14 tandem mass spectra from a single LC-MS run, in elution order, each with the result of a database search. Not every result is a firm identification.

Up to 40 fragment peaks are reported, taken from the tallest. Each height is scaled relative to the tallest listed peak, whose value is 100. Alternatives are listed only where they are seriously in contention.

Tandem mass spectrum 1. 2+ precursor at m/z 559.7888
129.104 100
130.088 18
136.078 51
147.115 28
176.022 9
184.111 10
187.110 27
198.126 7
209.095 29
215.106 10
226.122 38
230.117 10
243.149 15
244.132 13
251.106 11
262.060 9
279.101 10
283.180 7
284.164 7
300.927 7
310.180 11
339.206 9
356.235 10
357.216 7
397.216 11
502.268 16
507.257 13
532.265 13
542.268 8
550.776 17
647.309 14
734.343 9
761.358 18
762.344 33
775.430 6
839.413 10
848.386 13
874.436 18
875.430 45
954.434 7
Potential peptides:
- GVLNGENEASK via the M+1 peak: low
Assigned peaks: y1 147.115 | y7 734.343 | y8 848.386 | y1-17 130.088 | b10-17 954.434 | a2 129.104

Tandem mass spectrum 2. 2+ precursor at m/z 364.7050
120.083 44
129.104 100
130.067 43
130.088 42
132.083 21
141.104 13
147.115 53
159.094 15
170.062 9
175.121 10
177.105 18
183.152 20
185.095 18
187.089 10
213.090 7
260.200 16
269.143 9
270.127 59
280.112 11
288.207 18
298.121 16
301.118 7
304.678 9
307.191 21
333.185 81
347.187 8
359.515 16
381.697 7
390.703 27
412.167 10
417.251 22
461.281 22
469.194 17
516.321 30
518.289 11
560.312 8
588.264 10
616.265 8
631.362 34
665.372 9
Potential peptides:
- PANDAIK: low
Assigned peaks: y1 147.115 | y2 260.200 | y5 560.312 | y1-17 130.088 | a2 141.104

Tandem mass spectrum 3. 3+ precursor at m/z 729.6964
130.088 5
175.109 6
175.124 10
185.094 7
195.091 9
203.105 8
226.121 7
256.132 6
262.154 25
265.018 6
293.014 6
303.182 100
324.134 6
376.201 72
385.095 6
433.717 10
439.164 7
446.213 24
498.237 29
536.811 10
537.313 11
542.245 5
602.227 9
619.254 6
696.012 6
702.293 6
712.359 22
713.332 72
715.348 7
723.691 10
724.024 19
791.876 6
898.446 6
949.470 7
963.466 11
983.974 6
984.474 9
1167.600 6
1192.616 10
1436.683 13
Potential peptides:
- TTATNVVAYRDEN[Deamidated]GRFESR: high
Chemical formula: C91H143N29O34 | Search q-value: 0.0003 | Order taken from the database: A3-D11, G14-E17, S18-R19
Assigned peaks: y2 262.154 | y6^2 376.201 | y7^2 433.717 | y8^2 498.237 | y18^3 696.012 | b2 203.105 | b11 1192.616 | b13 1436.683 | b17^2 963.466 | y13-17^2 791.876 | y17-17^2 984.474 | b2-18 185.094 | b3-18 256.132 | a2 175.109 | precursor-18^3 723.691 | precursor-17^3 724.024

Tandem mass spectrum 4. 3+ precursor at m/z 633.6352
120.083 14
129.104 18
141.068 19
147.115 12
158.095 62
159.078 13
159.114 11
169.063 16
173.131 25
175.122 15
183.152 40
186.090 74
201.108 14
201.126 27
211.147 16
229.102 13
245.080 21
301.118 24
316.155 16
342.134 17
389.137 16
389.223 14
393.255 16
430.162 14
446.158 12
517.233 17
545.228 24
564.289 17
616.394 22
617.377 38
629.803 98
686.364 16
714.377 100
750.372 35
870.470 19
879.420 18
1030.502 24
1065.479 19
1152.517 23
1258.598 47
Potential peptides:
- NADEPIPMC[Carbamidomethyl]GVPYHAAR via the M+1 peak: very high
Chemical formula: C81H124N24O25S2 | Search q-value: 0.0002 | Order taken from the database: N1-A2, P5-I6, P7-M8, G10-V11, P12-A16
Assigned peaks: y1 175.122 | y6 714.377 | y8 870.470 | y9 1030.502 | y11 1258.598 | y11^2 629.803 | b2 186.090 | b3 301.118 | b4 430.162 | b2-17 169.063 | a2 158.095 | int(PI-28) 183.152 | int(PM-28) 201.108 | int(PI) 211.147 | int(PM) 229.102 | int(DE) 245.080 | int(DEP) 342.134 | int(PMC[Carbamidomethyl]) 389.137 | int(PMC[Carbamidomethyl]G) 446.158 | int(PMC[Carbamidomethyl]GV) 545.228

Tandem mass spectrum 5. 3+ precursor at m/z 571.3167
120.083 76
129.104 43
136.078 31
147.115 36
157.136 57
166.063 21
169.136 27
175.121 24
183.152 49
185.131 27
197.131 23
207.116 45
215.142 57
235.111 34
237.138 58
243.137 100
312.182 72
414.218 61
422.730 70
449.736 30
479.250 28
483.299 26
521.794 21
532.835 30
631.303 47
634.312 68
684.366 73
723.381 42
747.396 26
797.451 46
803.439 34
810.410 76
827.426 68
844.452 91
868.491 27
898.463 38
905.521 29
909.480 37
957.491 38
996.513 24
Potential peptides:
- KITPEDLAPITEQEK: high
Chemical formula: C75H126N18O27 | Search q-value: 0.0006 | Order taken from the database: K1-D6, T11-E14
Assigned peaks: y1 147.115 | y5 634.312 | y6 747.396 | y7 844.452 | y7^2 422.730 | b6 684.366 | b7 797.451 | b8 868.491 | y1-18 129.104 | y7-17 827.426 | y7-17^2 414.218 | y8-17 898.463 | y8-17^2 449.736

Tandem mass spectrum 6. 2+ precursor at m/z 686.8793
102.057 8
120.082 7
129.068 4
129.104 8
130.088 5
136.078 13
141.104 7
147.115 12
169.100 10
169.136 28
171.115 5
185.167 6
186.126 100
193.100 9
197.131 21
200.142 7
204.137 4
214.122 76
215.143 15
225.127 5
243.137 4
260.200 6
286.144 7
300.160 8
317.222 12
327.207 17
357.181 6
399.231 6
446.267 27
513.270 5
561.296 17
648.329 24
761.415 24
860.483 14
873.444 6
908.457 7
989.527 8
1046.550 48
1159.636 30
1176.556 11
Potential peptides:
- NVIGEVLSN[Deamidated]EGLK: very high
Chemical formula: C59H101N15O22 | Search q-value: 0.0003 | Order taken from the database: N1-V2
Assigned peaks: y1 147.115 | y2 260.200 | y3 317.222 | y4 446.267 | y5 561.296 | y6 648.329 | y7 761.415 | y8 860.483 | y9 989.527 | y10 1046.550 | y11 1159.636 | b2 214.122 | b3 327.207 | b5 513.270 | y1-18 129.104 | y1-17 130.088 | a2 186.126 | int(IG) 171.115 | int(GEV) 286.144 | int(IGE) 300.160 | int(VIGE) 399.231 | imm. E 102.057

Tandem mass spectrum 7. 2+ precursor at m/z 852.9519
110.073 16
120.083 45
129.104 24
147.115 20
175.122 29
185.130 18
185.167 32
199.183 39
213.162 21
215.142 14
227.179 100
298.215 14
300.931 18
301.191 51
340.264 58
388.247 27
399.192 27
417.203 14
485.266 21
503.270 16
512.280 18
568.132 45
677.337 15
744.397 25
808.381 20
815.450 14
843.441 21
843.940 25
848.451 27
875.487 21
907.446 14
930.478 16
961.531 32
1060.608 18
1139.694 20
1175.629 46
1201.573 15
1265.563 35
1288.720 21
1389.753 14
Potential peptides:
- LLLVGDGEVMSAAM[Oxidation]PGK via the M+1 peak: low
- LLLVGDGEVM[Oxidation]SAAMPGK via the M+1 peak: low
The doubt is over which residue is modified.
Assigned peaks under the best match: y1 147.115 | y3 301.191 | y7 677.337 | y8 808.381 | y9 907.446 | y13 1265.563 | b2 227.179 | b3 340.264 | y1-18 129.104 | y13-64 1201.573 | a2 199.183 | precursor-18^2 843.441 | precursor-17^2 843.940

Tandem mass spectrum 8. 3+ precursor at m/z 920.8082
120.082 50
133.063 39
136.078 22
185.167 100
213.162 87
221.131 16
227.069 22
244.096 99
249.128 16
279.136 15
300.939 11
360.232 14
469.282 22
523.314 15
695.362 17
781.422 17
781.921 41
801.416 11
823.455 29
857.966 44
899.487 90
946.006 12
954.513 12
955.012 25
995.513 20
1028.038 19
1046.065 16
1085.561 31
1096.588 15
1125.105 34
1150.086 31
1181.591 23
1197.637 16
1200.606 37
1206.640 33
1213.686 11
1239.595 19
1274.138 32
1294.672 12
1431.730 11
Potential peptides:
- LVFTEDEQPVVAHIWGDKPEFFR via the M+1 peak: very high
Chemical formula: C130H187N31O36 | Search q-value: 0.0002 | Order taken from the database: L1-V2, E7-Q8, P9-V10, V11-A12, G16-D17, P19-R23
Assigned peaks: y5 695.362 | y6 823.455 | y8 995.513 | y9 1181.591 | y10 1294.672 | y11 1431.730 | y13^2 801.416 | y15^2 899.487 | y17^2 1028.038 | y18^2 1085.561 | y19^2 1150.086 | y20^2 1200.606 | y21^2 1274.138 | b2 213.162 | b3 360.232 | y16-18^2 954.513 | y16-17^2 955.012 | a2 185.167 | int(FT-28) 221.131 | int(FT) 249.128 | imm. F 120.082

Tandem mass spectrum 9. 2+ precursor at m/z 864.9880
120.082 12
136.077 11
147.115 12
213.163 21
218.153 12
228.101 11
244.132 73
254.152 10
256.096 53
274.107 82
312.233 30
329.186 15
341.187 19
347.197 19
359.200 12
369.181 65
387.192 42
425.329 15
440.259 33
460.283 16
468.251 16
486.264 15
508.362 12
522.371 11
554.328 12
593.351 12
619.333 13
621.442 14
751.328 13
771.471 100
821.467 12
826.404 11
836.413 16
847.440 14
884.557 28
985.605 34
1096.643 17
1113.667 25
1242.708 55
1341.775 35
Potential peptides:
- DGTIVEQTLPTLIEAK via the M+1 peak: very high
Chemical formula: C76H130N18O27 | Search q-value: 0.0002 | Order taken from the database: D1-T3, P10-L12
Assigned peaks: y1 147.115 | y2 218.153 | y3 347.197 | y4 460.283 | y7 771.471 | y8 884.557 | y9 985.605 | y10 1113.667 | y11 1242.708 | y12 1341.775 | b3 274.107 | b4 387.192 | b5 486.264 | y3-18 329.186 | y10-17 1096.643 | b3-18 256.096 | b4-18 369.181 | b5-18 468.251 | b8-18 826.404 | a4 359.200 | int(IV) 213.163 | int(QTLP) 440.259 | int(PTLIE) 554.328

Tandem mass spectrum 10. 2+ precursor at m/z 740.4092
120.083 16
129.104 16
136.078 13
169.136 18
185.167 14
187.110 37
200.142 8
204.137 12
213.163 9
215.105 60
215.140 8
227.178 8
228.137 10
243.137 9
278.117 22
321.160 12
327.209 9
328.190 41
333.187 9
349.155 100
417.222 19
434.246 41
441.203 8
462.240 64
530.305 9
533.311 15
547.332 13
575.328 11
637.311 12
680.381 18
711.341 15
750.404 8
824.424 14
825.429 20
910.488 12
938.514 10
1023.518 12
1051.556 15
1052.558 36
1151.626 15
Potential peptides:
- DVLVDLINTYEGK via the M+1 peak: moderate
Assigned peaks: y2 204.137 | y6 711.341 | y7 824.424 | b2 215.105 | b3 328.190 | y1-18 129.104 | a2 187.110 | imm. Y 136.078 | y7 13C 825.429

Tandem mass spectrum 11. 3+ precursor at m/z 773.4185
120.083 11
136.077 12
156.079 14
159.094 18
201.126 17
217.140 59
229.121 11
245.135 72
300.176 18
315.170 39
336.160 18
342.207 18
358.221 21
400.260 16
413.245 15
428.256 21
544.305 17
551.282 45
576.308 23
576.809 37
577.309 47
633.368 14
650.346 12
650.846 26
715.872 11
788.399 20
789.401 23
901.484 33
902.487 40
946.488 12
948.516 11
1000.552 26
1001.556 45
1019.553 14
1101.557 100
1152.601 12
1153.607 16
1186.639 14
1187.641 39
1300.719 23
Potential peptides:
- LSNLLEVTAYIPGIGHNLQEH: high
Chemical formula: C104H164N28O32 | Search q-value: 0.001 | Order taken from the database: L1-S2, L5-I11, P12-E20
Assigned peaks: y1 156.079 | y10 1101.557 | y10^2 551.282 | b2 201.126 | b3 315.170 | b4 428.256 | y13-18^2 715.872 | a4 400.260 | int(TAY) 336.160 | int(LEV) 342.207 | imm. Y 136.077

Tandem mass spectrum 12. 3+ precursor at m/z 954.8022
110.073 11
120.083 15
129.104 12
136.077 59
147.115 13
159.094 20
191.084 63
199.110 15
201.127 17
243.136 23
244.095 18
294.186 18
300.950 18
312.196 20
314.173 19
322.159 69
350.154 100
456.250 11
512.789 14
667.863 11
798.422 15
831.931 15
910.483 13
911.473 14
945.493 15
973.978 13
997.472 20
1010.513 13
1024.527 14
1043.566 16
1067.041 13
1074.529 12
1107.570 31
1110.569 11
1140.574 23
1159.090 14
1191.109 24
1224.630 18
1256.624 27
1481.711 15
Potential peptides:
- YWMTFNEINSALHFPVM[Oxidation]SQGLTMK via the M+1 peak: moderate
- YWMTFNEINSALHFPVMSQGLTM[Oxidation]K via the M+1 peak: very low
The doubt is over which residue is modified.
Assigned peaks under the best match: y1 147.115 | y9 1010.513 | y10 1107.570 | y15^2 831.931 | y17^2 945.493 | y19^2 1067.041 | y20^2 1140.574 | y21^2 1191.109 | y22^2 1256.624 | b2 350.154 | y1-18 129.104 | y10-64 1043.566 | a2 322.159 | int(EI) 243.136 | int(NE) 244.095 | imm. H 110.073 | imm. F 120.083 | imm. Y 136.077 | imm. W 159.094

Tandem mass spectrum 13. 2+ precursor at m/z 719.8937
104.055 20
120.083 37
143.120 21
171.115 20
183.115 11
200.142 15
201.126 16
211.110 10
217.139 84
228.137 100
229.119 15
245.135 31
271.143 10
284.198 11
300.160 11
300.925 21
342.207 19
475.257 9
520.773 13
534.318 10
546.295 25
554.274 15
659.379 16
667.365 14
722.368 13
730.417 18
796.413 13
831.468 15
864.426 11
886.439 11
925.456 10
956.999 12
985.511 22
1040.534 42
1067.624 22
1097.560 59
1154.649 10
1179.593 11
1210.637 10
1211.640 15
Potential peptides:
- LNIGPFEITFMR via the M+1 peak: very high
Chemical formula: C67H104N16O17S | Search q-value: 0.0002 | Order taken from the database: L1-N2, P5-F6, T9-R12
Assigned peaks: y4 554.274 | y5 667.365 | y6 796.413 | y8 1040.534 | y8^2 520.773 | y9 1097.560 | y10 1210.637 | b2 228.137 | y7-18 925.456 | b2-17 211.110 | a2 200.142 | int(IG-28) 143.120 | int(IG) 171.115 | imm. M 104.055 | imm. F 120.083 | y10 13C 1211.640

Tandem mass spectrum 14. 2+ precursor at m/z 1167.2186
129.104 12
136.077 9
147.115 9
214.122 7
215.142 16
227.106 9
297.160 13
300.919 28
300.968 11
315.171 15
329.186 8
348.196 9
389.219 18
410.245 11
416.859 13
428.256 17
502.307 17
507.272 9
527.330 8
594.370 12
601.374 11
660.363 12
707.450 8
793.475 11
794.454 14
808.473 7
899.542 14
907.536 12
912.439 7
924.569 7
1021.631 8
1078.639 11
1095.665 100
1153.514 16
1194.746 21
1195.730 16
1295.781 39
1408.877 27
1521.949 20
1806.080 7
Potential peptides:
- VNTLVNGLLLTVPVGQLVLNQK via the M+1 peak: very high
Chemical formula: C106H186N28O30 | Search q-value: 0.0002 | Order taken from the database: V1-N2, N6-L8, P13-V14, G15-L17, N20-Q21
Assigned peaks: y1 147.115 | y3 389.219 | y4 502.307 | y5 601.374 | y8 899.542 | y10 1095.665 | y11 1194.746 | y12 1295.781 | y13 1408.877 | y14 1521.949 | b2 214.122 | b3 315.171 | b4 428.256 | b5 527.330 | b9 924.569 | y1-18 129.104 | y10-17 1078.639 | b3-18 297.160 | b4-18 410.245 | b8-18 793.475 | b8-17 794.454 | b9-17 907.536 | int(TL) 215.142 | int(NTL) 329.186 | int(PVGQLV) 594.370

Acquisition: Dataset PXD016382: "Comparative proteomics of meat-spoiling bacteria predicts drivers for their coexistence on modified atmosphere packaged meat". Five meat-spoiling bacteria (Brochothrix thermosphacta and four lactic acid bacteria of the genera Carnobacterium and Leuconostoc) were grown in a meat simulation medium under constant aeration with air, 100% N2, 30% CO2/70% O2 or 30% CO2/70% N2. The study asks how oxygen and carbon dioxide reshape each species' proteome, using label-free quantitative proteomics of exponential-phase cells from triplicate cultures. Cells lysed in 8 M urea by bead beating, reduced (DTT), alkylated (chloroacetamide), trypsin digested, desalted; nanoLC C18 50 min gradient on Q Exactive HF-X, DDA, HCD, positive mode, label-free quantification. Sample details: material: bacterial cells; medium: meat simulation medium; time: exponential growth phase. Digestion enzyme: trypsin. Tandem mass spectra were obtained on Q Exactive HF-X by means of HCD fragmentation.